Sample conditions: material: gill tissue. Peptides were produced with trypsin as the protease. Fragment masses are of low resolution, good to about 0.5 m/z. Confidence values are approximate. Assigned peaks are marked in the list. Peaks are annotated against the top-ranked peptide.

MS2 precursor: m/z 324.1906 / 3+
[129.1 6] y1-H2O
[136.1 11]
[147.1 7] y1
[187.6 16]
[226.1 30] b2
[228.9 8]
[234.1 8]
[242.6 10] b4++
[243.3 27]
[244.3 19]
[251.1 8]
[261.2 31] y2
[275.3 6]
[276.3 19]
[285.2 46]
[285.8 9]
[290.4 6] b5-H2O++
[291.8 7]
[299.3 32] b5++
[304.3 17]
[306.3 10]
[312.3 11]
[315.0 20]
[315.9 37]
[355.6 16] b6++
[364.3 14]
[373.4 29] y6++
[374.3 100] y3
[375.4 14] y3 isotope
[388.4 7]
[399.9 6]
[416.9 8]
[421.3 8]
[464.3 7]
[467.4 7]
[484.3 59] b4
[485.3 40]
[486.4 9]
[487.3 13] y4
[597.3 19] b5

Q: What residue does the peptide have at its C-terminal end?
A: Lysine, i.e. K.

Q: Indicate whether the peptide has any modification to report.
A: None to report.

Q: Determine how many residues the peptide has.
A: Its length is 8 residues.

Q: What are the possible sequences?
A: KPEEIINK (near certain, 99%)